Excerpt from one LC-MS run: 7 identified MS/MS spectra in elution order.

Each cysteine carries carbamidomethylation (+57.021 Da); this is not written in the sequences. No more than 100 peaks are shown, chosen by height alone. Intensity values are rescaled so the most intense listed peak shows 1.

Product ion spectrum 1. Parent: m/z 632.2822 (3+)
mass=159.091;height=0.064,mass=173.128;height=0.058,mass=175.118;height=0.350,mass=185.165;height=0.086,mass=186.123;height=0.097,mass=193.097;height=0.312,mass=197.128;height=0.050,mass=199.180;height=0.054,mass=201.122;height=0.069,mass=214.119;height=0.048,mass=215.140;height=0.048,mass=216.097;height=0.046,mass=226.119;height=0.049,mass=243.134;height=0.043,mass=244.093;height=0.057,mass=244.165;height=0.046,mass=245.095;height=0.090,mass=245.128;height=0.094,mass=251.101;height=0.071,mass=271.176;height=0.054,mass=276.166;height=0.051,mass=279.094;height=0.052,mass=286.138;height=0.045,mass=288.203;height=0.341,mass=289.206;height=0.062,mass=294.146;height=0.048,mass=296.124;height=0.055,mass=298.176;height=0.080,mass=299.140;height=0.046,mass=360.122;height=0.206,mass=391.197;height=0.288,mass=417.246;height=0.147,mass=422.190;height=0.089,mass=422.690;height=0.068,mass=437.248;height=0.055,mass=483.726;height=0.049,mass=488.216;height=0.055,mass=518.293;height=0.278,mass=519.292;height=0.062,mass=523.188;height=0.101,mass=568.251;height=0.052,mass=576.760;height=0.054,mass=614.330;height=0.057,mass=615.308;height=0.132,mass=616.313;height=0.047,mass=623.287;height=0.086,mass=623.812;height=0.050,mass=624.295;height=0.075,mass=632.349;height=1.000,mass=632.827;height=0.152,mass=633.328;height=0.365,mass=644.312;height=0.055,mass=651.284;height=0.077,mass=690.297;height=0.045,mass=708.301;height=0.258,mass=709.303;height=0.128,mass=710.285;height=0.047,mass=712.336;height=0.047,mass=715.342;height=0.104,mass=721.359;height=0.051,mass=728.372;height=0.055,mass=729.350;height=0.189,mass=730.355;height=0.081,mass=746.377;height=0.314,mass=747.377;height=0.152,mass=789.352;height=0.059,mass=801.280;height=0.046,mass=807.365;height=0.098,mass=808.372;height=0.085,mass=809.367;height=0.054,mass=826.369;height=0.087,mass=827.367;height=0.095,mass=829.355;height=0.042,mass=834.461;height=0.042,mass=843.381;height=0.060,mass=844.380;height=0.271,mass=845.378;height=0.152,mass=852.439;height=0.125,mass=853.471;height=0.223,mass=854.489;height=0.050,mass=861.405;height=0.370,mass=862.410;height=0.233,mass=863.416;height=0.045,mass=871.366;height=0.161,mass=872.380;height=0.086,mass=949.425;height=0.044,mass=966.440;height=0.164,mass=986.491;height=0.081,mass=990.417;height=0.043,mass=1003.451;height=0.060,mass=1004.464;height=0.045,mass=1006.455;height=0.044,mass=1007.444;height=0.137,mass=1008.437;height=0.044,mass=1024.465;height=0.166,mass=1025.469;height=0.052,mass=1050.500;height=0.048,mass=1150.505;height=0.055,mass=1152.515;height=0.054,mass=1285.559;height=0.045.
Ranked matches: {"GYKPM[Oxidation]DYYDNNTELR": "99%"}
PTMs: oxidation on M5 | Precursor error: +2.3 ppm | Backbone bonds with an ion: 8 of 14
Peak annotations:
- y1, 175.118
- a2, 193.097
- internal-EL-28, 215.140
- internal-NT, 216.097
- internal-EL, 243.134
- internal-PM[Oxidation], 245.095
- y2-17, 271.176
- y2, 288.203
- y2 isotope, 289.206
- internal-PM[Oxidation]D, 360.122
- y3, 417.246
- internal-KPM[Oxidation]D, 488.216
- y4, 518.293
- y4 isotope, 519.292
- internal-PM[Oxidation]DY, 523.188
- y5-18, 614.330
- y5-17, 615.308
- y5-17 isotope, 616.313
- b6-18, 690.297
- b6, 708.301
- b6 isotope, 709.303
- y6-18, 728.372
- y6-17, 729.350
- y6-17 isotope, 730.355
- y6, 746.377
- y6 isotope, 747.377
- internal-PM[Oxidation]DYYD, 801.280
- b7-64, 807.365
- b7-64 isotope, 808.372
- y13-17^2, 829.355
- y7-17, 844.380
- y7-17 isotope, 845.378
- y7, 861.405
- y7 isotope, 862.410
- y7 2nd isotope, 863.416
- b7, 871.366
- y8-18, 1006.455
- y8-17, 1007.444
- y8, 1024.465
- y8 isotope, 1025.469

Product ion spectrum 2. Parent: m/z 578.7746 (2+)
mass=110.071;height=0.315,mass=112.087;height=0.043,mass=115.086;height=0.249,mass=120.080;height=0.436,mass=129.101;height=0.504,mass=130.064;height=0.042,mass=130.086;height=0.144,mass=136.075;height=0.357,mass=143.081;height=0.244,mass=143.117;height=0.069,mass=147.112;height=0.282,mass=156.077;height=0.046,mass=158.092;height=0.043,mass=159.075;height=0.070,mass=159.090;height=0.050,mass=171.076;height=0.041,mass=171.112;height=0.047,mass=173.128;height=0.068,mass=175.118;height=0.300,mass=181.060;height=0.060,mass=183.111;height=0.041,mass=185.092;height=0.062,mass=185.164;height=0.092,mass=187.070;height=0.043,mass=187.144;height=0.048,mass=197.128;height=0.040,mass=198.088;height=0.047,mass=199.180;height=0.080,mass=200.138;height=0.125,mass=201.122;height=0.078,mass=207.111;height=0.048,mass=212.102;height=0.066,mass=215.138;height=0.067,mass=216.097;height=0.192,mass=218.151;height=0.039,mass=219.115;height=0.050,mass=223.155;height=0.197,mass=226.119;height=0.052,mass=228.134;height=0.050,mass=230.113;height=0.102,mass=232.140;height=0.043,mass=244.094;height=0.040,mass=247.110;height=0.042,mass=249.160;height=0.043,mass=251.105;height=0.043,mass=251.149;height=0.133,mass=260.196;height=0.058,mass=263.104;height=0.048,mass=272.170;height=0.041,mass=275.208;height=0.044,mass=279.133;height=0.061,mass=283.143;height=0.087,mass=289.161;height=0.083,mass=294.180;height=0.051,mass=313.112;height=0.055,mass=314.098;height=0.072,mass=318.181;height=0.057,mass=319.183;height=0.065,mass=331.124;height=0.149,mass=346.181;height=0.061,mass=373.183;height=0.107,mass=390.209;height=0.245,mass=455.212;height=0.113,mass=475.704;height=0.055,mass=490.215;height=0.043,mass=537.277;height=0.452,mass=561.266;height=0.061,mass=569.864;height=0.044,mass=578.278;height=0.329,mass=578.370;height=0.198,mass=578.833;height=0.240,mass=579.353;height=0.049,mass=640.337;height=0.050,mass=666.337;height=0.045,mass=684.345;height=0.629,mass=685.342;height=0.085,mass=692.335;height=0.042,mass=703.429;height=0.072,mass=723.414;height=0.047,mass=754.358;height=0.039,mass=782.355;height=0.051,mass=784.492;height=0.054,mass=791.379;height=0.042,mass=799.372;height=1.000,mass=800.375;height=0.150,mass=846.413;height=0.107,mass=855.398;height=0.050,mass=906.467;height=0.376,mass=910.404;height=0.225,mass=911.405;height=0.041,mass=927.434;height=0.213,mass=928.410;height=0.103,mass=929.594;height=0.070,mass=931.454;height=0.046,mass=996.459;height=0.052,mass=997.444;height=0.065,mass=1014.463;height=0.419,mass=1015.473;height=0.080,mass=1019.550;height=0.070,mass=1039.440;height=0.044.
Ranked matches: {"AASQDFFTNR": "99%"}
PTMs: none | Precursor error: +3.2 ppm | Backbone bonds with an ion: 8 of 9
Peak annotations:
- Imm-R-17, 112.087
- a2, 115.086
- Imm-F, 120.080
- b2, 143.081
- y1-17, 158.092
- internal-AS, 159.075
- y1, 175.118
- internal-SQ-18, 198.088
- b3-18, 212.102
- internal-SQ, 216.097
- b3, 230.113
- internal-QD, 244.094
- internal-DF, 263.104
- y2, 289.161
- internal-SQD-18, 313.112
- internal-SQD, 331.124
- y3-17, 373.183
- y3, 390.209
- y7-18^2, 455.212
- y4, 537.277
- y5-18, 666.337
- y5, 684.345
- y6, 799.372
- y6 isotope, 800.375
- y7-17, 910.404
- y7-17 isotope, 911.405
- y7, 927.434
- y8-18, 996.459
- y8-17, 997.444
- y8, 1014.463
- y8 isotope, 1015.473

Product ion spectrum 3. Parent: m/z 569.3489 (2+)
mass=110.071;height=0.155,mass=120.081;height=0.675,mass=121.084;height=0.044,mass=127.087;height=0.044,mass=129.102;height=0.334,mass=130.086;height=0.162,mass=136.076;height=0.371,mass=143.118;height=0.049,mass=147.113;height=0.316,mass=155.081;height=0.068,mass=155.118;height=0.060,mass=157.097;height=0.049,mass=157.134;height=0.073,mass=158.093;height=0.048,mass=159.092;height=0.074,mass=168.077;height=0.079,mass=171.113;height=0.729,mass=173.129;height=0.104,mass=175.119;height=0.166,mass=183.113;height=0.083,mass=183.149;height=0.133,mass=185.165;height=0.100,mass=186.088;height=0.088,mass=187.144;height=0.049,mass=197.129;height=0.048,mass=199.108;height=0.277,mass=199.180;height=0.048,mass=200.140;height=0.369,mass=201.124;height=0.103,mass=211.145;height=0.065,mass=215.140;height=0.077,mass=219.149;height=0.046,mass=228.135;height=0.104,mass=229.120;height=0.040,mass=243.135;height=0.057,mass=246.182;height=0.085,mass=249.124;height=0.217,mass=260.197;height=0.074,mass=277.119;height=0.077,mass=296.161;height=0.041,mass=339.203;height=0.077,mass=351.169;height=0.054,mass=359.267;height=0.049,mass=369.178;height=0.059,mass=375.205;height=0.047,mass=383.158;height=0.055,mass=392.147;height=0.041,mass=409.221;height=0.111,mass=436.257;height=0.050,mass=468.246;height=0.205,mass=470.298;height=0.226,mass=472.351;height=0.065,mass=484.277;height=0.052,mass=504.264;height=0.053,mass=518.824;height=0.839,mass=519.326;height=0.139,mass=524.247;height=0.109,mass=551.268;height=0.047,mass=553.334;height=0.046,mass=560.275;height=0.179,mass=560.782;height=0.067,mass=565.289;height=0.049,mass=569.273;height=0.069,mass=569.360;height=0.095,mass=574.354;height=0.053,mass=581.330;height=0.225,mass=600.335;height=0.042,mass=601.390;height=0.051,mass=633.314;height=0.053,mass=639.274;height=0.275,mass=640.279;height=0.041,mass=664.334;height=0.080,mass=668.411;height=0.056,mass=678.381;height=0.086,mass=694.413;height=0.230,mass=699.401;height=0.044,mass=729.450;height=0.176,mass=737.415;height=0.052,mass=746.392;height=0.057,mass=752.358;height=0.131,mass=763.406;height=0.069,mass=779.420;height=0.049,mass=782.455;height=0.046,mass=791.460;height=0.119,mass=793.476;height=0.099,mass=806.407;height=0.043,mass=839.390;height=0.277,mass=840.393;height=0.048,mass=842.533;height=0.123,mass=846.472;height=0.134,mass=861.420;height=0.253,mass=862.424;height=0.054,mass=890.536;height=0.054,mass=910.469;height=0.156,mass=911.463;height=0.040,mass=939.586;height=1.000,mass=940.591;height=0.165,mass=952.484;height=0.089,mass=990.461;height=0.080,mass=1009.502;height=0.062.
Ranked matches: {"TPPIQEILVK": "99%"}
PTMs: none | Precursor error: +2.4 ppm | Backbone bonds with an ion: 9 of 9
Peak annotations:
- y1-18, 129.102
- y1-17, 130.086
- y1, 147.113
- a2, 171.113
- b2, 199.108
- y2, 246.182
- b3, 296.161
- internal-PIQ, 339.203
- y3, 359.267
- internal-PPIQ, 436.257
- internal-PIQE, 468.246
- y8^2, 470.298
- y4, 472.351
- internal-IQEI, 484.277
- y9^2, 518.824
- y9^2 isotope, 519.326
- internal-PIQEI, 581.330
- y5, 601.390
- internal-PPIQEI, 678.381
- internal-PIQEIL, 694.413
- y6, 729.450
- b7, 779.420
- y7, 842.533
- y8, 939.586
- y8 isotope, 940.591

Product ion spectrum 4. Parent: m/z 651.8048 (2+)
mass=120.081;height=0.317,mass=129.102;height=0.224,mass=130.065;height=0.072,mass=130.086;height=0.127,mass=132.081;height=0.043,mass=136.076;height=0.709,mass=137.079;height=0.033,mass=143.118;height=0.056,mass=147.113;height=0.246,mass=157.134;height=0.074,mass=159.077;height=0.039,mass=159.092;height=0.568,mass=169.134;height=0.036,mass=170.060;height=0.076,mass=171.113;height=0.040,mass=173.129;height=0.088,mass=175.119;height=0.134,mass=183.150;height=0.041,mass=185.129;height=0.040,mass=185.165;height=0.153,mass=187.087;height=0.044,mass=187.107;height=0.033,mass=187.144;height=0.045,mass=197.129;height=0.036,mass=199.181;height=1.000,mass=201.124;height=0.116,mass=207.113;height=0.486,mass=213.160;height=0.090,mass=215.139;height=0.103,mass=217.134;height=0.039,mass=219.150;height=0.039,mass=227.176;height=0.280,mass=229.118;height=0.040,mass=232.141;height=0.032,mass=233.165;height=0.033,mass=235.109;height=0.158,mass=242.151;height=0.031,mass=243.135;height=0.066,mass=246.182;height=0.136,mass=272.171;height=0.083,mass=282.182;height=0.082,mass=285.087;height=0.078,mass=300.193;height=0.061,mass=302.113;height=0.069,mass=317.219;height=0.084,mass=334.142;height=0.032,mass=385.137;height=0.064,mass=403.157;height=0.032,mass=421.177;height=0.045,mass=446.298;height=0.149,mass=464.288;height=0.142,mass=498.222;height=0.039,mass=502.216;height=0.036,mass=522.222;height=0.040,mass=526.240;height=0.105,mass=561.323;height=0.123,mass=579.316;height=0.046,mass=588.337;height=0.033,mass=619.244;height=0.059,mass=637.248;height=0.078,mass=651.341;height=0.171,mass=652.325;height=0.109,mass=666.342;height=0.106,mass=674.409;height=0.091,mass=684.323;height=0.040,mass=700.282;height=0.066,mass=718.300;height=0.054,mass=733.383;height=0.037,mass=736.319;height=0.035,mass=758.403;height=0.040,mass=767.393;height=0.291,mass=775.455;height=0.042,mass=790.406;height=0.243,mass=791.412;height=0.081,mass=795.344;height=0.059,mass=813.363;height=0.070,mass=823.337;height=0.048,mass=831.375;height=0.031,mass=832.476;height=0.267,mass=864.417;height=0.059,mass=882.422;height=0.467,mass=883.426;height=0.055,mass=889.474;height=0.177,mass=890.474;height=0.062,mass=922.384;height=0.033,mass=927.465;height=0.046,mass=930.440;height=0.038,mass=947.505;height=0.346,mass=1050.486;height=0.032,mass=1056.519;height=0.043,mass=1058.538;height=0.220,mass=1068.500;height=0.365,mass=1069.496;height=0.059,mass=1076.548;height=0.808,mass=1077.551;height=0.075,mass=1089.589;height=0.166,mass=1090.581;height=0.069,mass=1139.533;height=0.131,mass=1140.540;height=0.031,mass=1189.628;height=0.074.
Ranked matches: {"YAWDTSDFAVK": "99%"}
PTMs: none | Precursor error: +1.7 ppm | Backbone bonds with an ion: 10 of 10
Peak annotations:
- Imm-F, 120.081
- y1-18, 129.102
- y1-17, 130.086
- Imm-Y, 136.076
- Imm-Y isotope, 137.079
- y1, 147.113
- Imm-W, 159.092
- a2, 207.113
- b2, 235.109
- y2, 246.182
- y3-17, 300.193
- y3, 317.219
- internal-DFA, 334.142
- y4, 464.288
- y9-17^2, 526.240
- y5, 579.316
- y6, 666.342
- y7, 767.393
- y8-18, 864.417
- y8, 882.422
- y8 isotope, 883.426
- y9-18, 1050.486
- y9, 1068.500
- y9 isotope, 1069.496
- y10, 1139.533
- y10 isotope, 1140.540

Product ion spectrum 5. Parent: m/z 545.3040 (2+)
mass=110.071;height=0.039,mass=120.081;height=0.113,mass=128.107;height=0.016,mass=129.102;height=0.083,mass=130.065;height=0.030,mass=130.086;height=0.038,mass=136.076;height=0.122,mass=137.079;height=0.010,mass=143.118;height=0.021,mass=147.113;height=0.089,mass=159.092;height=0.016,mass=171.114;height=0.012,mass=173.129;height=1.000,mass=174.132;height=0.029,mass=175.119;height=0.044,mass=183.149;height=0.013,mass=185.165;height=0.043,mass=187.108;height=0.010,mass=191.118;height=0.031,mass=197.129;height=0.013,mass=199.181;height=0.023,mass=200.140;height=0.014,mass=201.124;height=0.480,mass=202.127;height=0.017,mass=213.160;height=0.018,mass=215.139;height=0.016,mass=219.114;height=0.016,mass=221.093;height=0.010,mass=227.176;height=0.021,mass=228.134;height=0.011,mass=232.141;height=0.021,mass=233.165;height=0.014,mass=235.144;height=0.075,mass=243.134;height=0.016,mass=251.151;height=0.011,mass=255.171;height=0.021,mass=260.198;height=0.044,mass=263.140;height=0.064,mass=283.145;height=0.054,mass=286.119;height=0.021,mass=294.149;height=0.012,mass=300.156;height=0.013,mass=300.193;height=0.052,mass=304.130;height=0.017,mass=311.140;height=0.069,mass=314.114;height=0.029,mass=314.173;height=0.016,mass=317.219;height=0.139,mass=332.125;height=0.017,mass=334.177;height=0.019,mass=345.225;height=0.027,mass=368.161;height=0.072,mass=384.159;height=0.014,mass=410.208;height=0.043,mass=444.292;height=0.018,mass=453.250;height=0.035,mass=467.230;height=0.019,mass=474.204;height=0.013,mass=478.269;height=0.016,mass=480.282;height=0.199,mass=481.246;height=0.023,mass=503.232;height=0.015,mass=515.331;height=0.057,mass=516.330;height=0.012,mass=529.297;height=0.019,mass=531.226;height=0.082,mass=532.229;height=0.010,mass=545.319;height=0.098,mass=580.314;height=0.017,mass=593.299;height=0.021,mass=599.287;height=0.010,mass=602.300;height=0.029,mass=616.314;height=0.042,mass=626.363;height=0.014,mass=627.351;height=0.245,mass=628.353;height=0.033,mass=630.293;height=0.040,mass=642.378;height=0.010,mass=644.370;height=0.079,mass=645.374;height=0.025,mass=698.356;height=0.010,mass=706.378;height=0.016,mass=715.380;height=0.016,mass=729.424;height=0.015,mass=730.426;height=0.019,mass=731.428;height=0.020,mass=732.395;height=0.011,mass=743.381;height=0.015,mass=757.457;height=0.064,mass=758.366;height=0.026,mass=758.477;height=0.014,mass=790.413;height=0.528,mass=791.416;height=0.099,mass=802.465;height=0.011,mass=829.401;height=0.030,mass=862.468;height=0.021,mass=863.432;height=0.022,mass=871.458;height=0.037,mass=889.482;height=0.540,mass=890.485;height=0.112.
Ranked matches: {"SLVYFYGIK": "99%"}
PTMs: none | Precursor error: +2.6 ppm | Backbone bonds with an ion: 7 of 8
Peak annotations:
- Imm-F, 120.081
- y1-18, 129.102
- y1-17, 130.086
- Imm-Y, 136.076
- Imm-Y isotope, 137.079
- internal-GI-28, 143.118
- y1, 147.113
- internal-GI, 171.114
- a2, 173.129
- a2 isotope, 174.132
- internal-LV-28, 185.165
- b2, 201.124
- b2 isotope, 202.127
- internal-LV, 213.160
- internal-YG, 221.093
- internal-VY-28, 235.144
- y2, 260.198
- internal-VY, 263.140
- internal-YF-28, 283.145
- b3, 300.193
- internal-YF, 311.140
- y3, 317.219
- internal-YGI, 334.177
- internal-FYG, 368.161
- internal-VYF, 410.208
- internal-YFY, 474.204
- y4, 480.282
- internal-FYGI, 481.246
- internal-YFYG, 531.226
- internal-YFYG isotope, 532.229
- y5, 627.351
- y5 isotope, 628.353
- y6, 790.413
- y6 isotope, 791.416
- y7, 889.482
- y7 isotope, 890.485

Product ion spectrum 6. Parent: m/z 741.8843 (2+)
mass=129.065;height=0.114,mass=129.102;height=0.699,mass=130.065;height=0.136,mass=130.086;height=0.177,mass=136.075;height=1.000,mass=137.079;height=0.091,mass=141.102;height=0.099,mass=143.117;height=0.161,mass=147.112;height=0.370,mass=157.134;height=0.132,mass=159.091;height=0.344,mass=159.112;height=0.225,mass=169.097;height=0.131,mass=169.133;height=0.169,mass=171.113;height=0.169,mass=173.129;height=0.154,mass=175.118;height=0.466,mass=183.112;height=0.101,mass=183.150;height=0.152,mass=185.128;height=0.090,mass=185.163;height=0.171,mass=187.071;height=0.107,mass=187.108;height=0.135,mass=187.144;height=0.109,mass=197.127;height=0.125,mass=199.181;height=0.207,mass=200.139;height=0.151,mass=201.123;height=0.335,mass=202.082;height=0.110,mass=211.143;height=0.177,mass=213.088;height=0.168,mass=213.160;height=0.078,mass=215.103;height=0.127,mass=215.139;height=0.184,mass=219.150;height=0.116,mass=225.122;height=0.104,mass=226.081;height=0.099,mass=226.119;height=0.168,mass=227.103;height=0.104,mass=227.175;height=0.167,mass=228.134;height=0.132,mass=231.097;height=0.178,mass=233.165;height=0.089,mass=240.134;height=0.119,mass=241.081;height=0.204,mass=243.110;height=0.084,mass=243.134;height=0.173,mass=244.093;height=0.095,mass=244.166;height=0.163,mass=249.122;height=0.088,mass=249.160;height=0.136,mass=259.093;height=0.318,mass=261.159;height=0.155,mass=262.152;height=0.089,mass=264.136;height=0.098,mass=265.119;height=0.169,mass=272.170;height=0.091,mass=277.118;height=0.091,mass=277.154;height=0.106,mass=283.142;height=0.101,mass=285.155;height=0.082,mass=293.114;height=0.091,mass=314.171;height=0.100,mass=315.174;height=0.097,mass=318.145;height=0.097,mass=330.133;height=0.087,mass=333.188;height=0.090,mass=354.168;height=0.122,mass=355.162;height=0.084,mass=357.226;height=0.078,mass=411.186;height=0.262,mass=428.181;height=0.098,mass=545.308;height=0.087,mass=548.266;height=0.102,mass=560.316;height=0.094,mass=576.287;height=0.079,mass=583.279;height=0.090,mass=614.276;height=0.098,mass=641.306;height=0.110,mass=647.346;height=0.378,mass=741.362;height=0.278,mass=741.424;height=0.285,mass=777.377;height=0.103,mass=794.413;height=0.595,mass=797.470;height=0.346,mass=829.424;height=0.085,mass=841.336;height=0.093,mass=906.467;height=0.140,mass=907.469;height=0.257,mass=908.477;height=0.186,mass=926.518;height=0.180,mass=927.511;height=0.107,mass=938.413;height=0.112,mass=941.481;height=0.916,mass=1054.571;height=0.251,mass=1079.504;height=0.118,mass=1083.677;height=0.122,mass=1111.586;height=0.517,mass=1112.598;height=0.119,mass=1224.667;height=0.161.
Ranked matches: {"EELGLFFSVAQSR": "99%"}
PTMs: none | Precursor error: +1.8 ppm | Backbone bonds with an ion: 9 of 12
Peak annotations:
- y1, 175.118
- a2, 231.097
- b2-18, 241.081
- b2, 259.093
- y2, 262.152
- b3-18, 354.168
- b4-18, 411.186
- y5, 560.316
- y6, 647.346
- y7-17, 777.377
- y7, 794.413
- y8, 941.481
- y9, 1054.571
- y10, 1111.586
- y10 isotope, 1112.598
- y11, 1224.667

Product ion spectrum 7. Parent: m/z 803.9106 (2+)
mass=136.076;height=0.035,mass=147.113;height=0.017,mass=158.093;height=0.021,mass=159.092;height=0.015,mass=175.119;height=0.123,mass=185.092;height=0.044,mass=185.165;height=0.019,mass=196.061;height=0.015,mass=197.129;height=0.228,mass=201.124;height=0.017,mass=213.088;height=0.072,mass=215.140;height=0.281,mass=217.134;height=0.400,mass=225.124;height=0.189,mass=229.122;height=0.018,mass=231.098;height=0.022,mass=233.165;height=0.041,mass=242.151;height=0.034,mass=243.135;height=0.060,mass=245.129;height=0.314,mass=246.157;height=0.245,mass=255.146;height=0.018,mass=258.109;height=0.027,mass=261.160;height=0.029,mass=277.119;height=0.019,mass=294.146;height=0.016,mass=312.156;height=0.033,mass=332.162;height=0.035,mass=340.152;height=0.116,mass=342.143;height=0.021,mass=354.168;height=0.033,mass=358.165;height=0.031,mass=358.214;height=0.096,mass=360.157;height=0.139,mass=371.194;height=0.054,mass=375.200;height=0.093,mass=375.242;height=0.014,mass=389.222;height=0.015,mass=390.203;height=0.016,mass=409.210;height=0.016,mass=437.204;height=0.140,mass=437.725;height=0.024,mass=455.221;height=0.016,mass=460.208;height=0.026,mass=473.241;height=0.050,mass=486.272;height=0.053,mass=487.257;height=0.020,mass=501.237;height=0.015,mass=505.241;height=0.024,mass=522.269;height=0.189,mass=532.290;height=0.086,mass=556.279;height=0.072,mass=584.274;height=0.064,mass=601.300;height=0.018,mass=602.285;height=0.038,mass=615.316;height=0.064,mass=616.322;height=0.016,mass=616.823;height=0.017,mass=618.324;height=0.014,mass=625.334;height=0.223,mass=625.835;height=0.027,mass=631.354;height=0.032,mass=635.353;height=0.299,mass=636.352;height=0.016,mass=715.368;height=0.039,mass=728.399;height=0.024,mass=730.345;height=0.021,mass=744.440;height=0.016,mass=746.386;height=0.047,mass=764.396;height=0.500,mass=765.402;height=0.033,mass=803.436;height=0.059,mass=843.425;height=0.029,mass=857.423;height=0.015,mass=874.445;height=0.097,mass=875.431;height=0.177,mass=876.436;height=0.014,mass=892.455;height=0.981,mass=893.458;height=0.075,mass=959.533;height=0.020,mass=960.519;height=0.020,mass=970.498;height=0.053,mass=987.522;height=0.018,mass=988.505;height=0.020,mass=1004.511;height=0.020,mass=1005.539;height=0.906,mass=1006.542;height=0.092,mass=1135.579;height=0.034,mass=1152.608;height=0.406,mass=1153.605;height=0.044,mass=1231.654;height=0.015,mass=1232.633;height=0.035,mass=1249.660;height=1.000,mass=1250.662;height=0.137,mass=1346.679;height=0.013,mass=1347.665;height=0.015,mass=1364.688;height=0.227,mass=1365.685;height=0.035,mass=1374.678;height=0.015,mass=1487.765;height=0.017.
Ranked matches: {"ELDPFLQELFEAR": "99%"}
PTMs: none | Precursor error: +1.7 ppm | Backbone bonds with an ion: 11 of 12
Peak annotations:
- y1-17, 158.093
- y1, 175.119
- internal-DP-28, 185.092
- internal-DP, 213.088
- a2, 215.140
- internal-PF-28, 217.134
- b2-18, 225.124
- internal-FL-28, 233.165
- internal-LQ, 242.151
- b2, 243.135
- internal-PF, 245.129
- y2, 246.157
- internal-QE, 258.109
- internal-FL, 261.160
- internal-FE, 277.119
- b3-18, 340.152
- b3, 358.165
- internal-PFL, 358.214
- internal-DPF, 360.157
- internal-LQE, 371.194
- y3, 375.200
- internal-FLQ, 389.222
- internal-ELF, 390.203
- b4-18, 437.204
- y7-18^2, 437.725
- internal-LDPF, 473.241
- internal-PFLQ, 486.272
- y4-17, 505.241
- y4, 522.269
- b5-18, 584.274
- b5, 602.285
- internal-PFLQE, 615.316
- internal-PFLQE isotope, 616.322
- y10-17^2, 616.823
- y5-17, 618.324
- y10^2, 625.334
- y10^2 isotope, 625.835
- y5, 635.353
- y5 isotope, 636.352
- b6, 715.368
- internal-PFLQEL, 728.399
- y6-18, 746.386
- y6, 764.396
- y6 isotope, 765.402
- b7, 843.425
- y7-18, 874.445
- y7-17, 875.431
- y7-17 isotope, 876.436
- y7, 892.455
- y7 isotope, 893.458
- y8-18, 987.522
- y8-17, 988.505
- y8, 1005.539
- y8 isotope, 1006.542
- y9-17, 1135.579
- y9, 1152.608
- y9 isotope, 1153.605
- y10-18, 1231.654
- b10, 1232.633
- y10, 1249.660
- y10 isotope, 1250.662
- y11-18, 1346.679
- y11-17, 1347.665
- y11, 1364.688
- y11 isotope, 1365.685

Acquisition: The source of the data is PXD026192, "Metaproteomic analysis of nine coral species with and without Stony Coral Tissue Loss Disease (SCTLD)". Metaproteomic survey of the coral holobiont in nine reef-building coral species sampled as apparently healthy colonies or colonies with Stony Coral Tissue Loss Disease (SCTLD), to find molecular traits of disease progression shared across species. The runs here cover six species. Conditions of this sample: organism: Meandrina meandrites; material: coral nubbin (tissue with skeleton). Protein cleavage by trypsin. Instrument of acquisition: Orbitrap Fusion Lumos.